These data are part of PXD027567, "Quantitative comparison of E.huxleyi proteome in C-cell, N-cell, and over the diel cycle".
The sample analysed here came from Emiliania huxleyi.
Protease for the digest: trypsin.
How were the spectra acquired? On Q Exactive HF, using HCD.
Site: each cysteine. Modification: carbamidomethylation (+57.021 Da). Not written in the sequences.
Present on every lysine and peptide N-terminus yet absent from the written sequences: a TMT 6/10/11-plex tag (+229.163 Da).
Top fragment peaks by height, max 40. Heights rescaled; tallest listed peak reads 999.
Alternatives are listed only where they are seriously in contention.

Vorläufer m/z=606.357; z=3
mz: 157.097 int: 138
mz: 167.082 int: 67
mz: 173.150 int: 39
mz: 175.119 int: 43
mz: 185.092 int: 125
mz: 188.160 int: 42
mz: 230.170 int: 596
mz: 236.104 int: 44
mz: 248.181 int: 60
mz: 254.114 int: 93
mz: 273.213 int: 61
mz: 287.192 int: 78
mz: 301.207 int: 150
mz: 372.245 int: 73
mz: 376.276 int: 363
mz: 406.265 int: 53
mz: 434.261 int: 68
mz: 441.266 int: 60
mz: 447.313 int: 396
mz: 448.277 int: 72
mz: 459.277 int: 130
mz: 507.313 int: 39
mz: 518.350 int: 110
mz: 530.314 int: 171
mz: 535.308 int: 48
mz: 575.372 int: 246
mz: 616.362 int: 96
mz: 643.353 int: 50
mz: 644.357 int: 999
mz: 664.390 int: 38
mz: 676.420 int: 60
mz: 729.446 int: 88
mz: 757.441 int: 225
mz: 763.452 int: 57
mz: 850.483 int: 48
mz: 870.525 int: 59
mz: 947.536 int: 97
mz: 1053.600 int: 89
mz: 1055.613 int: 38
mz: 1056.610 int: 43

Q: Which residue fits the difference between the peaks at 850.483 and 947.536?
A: They sit 97.053 apart, and that matches proline (P) (residue mass 97.053).

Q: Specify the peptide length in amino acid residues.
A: Residue count: 15.

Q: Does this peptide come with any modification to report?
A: The answer is no.

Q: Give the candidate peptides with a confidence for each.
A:
  AASANIIPSSTGAAK (confident, 99%)

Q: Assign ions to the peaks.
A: 376.276 [y1] | 447.313 [y2] | 518.350 [y3] | 575.372 [y4] | 676.420 [y5] | 763.452 [y6] | 850.483 [y7] | 947.536 [y8] | 301.207 [b1] | 372.245 [b2] | 459.277 [b3] | 530.314 [b4] | 644.357 [b5] | 757.441 [b6] | 870.525 [b7] | 441.266 [b3-H2O] | 273.213 [a1] | 616.362 [a5] | 729.446 [a6] | 157.097 [internal PS-CO] | 167.082 [internal PS-H2O] | 185.092 [internal PS] | 230.170 [cleaved tag]

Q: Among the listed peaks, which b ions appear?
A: b1, b2, b3, b4, b5, b6 and b7.

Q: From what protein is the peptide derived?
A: Glyceraldehyde 3-phosphate dehydrogenase NAD(P) binding domain-containing protein (EMIHUDRAFT_421124, R1F431), residues 195 to 209.